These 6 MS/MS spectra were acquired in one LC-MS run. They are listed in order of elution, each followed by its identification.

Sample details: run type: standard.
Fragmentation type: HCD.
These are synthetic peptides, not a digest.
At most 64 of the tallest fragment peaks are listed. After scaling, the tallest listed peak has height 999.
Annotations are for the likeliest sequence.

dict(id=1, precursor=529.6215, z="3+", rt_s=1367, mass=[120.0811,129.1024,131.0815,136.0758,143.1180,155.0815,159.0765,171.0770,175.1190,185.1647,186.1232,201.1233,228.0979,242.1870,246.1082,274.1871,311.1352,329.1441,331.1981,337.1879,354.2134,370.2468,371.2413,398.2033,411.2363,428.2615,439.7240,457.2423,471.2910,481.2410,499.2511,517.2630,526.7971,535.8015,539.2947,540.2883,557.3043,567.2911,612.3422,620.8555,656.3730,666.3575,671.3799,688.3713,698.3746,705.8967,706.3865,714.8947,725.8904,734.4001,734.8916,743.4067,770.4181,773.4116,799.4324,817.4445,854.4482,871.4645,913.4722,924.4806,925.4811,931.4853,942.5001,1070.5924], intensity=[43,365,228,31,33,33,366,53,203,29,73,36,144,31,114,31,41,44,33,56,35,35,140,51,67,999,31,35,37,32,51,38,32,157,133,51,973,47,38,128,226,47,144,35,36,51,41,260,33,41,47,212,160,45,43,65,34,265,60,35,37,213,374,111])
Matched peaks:
y1+ 175.1190
y2+ 274.1871
y3+ 371.2413
y3++ 186.1232
y4+ 428.2615
y5+ 557.3043
y6+ 656.3730
y7+ 770.4181
y8+ 871.4645
y9+ 942.5001
y10+ 1070.5924
y10++ 535.8015
y12++ 620.8555
y13++ 671.3799
y14++ 714.8947
y15++ 743.4067
b2+ 159.0765
b3+ 246.1082
b6+ 517.2630
b9+ 817.4445
b10+ 931.4853
y3-NH3+ 354.2134
y4-NH3+ 411.2363
y5-H2O+ 539.2947
y9-H2O+ 924.4806
y9-NH3+ 925.4811
y10-H2O++ 526.7971
y12-NH3++ 612.3422
y14-H2O++ 705.8967
y14-NH3++ 706.3865
y15-H2O++ 734.4001
y15-NH3++ 734.8916
b3-H2O+ 228.0979
b4-H2O+ 329.1441
b6-H2O+ 499.2511
b9-H2O+ 799.4324
b10-H2O+ 913.4722
b10-H2O++ 457.2423
a2+ 131.0815
GP internal 155.0815
LK internal 242.1870
GLKA internal 370.2468
Assignment: TGSTGLKATNVEGPVR
How sure: confident
Observed mass: 1585.843 Da | Order not fixed by the main ion series: G5-L6

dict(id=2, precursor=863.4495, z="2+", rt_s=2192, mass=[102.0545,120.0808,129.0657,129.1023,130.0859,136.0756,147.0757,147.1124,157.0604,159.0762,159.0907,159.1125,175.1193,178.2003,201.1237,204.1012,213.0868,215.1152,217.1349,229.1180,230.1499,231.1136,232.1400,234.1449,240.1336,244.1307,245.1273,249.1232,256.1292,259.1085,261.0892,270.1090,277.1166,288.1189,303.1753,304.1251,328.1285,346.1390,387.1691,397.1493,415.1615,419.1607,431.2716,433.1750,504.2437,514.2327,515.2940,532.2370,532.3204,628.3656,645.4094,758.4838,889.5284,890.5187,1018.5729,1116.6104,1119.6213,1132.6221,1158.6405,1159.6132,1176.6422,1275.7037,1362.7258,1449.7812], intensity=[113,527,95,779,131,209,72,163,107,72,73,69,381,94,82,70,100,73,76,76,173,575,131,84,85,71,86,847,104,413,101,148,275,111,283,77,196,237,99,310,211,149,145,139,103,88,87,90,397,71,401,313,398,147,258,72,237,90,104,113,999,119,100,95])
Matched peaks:
y1+ 175.1193
y2+ 232.1400
y3+ 303.1753
y4+ 431.2716
y5+ 532.3204
y6+ 645.4094
y7+ 758.4838
y8+ 889.5284
y9+ 1018.5729
y10+ 1119.6213
y11+ 1176.6422
y12+ 1275.7037
y13+ 1362.7258
y14+ 1449.7812
b2+ 277.1166
y2-NH3+ 215.1152
y5-NH3+ 515.2940
y11-H2O+ 1158.6405
y11-NH3+ 1159.6132
b2-H2O+ 259.1085
b3-H2O+ 346.1390
b4-H2O+ 433.1750
b5-H2O+ 532.2370
a1+ 102.0545
a2+ 249.1232
AG internal 129.0657
GT internal 159.0762
TK internal 230.1499
SVG internal 244.1307
EM internal 261.0892
GTE-H2O internal 270.1090
GTE internal 288.1189
GTEM internal 419.1607
immonium F 120.0808
Assignment: EFSSVGTEMIITKAGR
How sure: confident
Observed mass: 1724.884 Da | Order not fixed by the main ion series: E1-F2

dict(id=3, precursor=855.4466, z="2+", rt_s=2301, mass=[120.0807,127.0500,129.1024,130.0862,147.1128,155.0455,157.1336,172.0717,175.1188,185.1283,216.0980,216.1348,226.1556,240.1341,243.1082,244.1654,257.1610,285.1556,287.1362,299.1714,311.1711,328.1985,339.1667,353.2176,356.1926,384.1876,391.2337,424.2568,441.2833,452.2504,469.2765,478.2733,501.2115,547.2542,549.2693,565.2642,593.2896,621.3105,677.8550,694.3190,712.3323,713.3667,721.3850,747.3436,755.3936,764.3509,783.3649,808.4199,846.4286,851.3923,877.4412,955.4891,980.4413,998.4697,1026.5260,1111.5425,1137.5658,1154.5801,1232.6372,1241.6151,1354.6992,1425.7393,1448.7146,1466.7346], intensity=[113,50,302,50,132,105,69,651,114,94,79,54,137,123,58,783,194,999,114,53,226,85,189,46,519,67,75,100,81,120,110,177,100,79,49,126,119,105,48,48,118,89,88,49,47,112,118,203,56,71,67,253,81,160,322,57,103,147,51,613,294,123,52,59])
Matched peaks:
y1+ 147.1128
y2+ 244.1654
y3+ 391.2337
y5+ 593.2896
y6+ 721.3850
y7+ 808.4199
y8+ 955.4891
y9+ 1026.5260
y10+ 1154.5801
y11+ 1241.6151
y11++ 621.3105
y12+ 1354.6992
y12++ 677.8550
y13+ 1425.7393
y13++ 713.3667
b2+ 172.0717
b3+ 285.1556
b4+ 356.1926
b5+ 469.2765
b12+ 1232.6372
b14+ 1466.7346
y1-H2O+ 129.1024
y1-NH3+ 130.0862
y2-H2O+ 226.1556
y10-NH3+ 1137.5658
b2-NH3+ 155.0455
b4-NH3+ 339.1667
b5-NH3+ 452.2504
b14-H2O+ 1448.7146
a3+ 257.1610
a4+ 328.1985
a5+ 441.2833
LA-CO internal 157.1336
LA internal 185.1283
SQ internal 216.0980
SK internal 216.1348
SQA internal 287.1362
NLA internal 299.1714
immonium F 120.0807
Assignment: GNLALSQAFSKDSFPK
How sure: confident
Observed mass: 1708.879 Da | Order not fixed by the main ion series: G1-N2

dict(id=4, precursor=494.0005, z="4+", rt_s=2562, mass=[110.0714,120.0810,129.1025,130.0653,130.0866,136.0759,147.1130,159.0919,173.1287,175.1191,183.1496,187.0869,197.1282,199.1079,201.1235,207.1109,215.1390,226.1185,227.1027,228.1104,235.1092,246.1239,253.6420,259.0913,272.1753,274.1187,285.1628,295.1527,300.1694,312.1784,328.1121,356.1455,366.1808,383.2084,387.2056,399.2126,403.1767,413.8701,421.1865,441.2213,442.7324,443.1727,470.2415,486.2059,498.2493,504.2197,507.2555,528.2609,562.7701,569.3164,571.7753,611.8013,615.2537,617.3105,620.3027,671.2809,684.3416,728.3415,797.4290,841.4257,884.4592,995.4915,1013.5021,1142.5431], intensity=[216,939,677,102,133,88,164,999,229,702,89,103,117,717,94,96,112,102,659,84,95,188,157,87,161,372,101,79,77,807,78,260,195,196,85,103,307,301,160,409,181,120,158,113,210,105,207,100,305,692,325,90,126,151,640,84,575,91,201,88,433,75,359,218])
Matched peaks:
y1+ 175.1191
y2+ 312.1784
y3+ 441.2213
y4+ 569.3164
y4++ 285.1628
y5+ 684.3416
y6+ 797.4290
y6++ 399.2126
y7+ 884.4592
y7++ 442.7324
y8+ 1013.5021
y8++ 507.2555
y9+ 1142.5431
y9++ 571.7753
y10++ 620.3027
y10+++ 413.8701
b2+ 235.1092
b3+ 421.1865
y2-NH3+ 295.1527
y8-H2O+ 995.4915
y8-H2O++ 498.2493
y9-H2O++ 562.7701
b3-H2O+ 403.1767
b5-H2O+ 617.3105
a2+ 207.1109
TV-CO internal 173.1287
VP internal 197.1282
PE-CO internal 199.1079
TV internal 201.1235
LT internal 215.1390
PE internal 227.1027
SW-CO internal 246.1239
EE internal 259.0913
WL-CO internal 272.1753
SW internal 274.1187
WL internal 300.1694
PEE internal 356.1455
SWL internal 387.2056
immonium H 110.0714
immonium F 120.0810
immonium W 159.0919
Assignment: FSWLTVPEESLDKEHR
How sure: confident
Observed mass: 1971.973 Da | Order not fixed by the main ion series: F1-S2, L4-V6

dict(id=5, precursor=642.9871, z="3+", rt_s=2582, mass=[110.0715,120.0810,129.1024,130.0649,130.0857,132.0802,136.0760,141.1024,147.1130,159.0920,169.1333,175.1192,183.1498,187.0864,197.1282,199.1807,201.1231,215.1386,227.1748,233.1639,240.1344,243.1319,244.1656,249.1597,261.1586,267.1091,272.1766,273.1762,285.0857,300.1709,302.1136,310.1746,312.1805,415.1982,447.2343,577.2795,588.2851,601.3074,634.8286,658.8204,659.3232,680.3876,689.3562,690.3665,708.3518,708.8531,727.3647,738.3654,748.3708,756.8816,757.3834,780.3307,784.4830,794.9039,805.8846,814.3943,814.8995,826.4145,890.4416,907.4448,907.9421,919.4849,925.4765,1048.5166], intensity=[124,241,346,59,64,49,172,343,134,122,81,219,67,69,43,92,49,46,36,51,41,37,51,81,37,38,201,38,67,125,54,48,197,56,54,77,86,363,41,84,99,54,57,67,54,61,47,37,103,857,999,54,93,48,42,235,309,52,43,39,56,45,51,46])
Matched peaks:
y1+ 175.1192
y2+ 312.1805
y4+ 588.2851
y10++ 601.3074
y11++ 658.8204
y12++ 708.3518
y13++ 756.8816
y14++ 814.3943
b2+ 300.1709
b3+ 415.1982
y13-NH3++ 748.3708
y14-NH3++ 805.8846
a2+ 272.1766
PV-CO internal 169.1333
PV internal 197.1282
EH internal 267.1091
WD internal 302.1136
immonium H 110.0715
immonium F 120.0810
immonium W 159.0920
y11++ isotope 659.3232
y12++ isotope 708.8531
y13++ isotope 757.3834
y14++ isotope 814.8995
Assignment: LWDPVDGSVVRDFEHR
How sure: confident
Observed mass: 1925.939 Da | Order not fixed by the main ion series: L1-W2, G7-D12, F13-E14

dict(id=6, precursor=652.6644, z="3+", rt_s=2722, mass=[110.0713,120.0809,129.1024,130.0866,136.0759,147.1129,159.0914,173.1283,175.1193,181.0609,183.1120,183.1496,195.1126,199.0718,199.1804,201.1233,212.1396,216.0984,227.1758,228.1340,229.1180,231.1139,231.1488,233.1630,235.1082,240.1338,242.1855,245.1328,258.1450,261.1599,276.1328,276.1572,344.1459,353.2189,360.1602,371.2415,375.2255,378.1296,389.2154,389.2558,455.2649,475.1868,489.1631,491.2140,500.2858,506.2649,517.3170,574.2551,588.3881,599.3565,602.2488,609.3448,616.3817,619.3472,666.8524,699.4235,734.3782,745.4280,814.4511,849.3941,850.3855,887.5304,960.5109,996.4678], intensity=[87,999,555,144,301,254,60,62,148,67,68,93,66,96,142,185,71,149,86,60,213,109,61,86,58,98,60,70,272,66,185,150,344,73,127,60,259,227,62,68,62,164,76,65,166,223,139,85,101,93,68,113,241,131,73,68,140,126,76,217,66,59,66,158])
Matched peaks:
y1+ 147.1129
y2+ 276.1572
y3+ 375.2255
y4+ 506.2649
y5+ 619.3472
y6+ 734.3782
y7+ 849.3941
y8+ 996.4678
b2+ 242.1855
b3+ 389.2558
b4+ 517.3170
b5+ 616.3817
b6+ 745.4280
b8+ 960.5109
y1-H2O+ 129.1024
y1-NH3+ 130.0866
y2-H2O+ 258.1450
b3-H2O+ 371.2415
b4-NH3+ 500.2858
b5-NH3+ 599.3565
b7-H2O+ 814.4511
a5+ 588.3881
VE-CO internal 201.1233
SQ internal 216.0984
QV internal 228.1340
VE internal 229.1180
LF-CO internal 233.1630
LM internal 245.1328
LF internal 261.1599
FQ internal 276.1328
DDL internal 344.1459
DLM internal 360.1602
FDD internal 378.1296
LFQ internal 389.2154
DDLM internal 475.1868
FDDL internal 491.2140
immonium F 120.0809
Assignment: KLFQVESQFDDLMVEK
How sure: confident
Observed mass: 1954.971 Da | Order not fixed by the main ion series: K1-L2, S7-Q8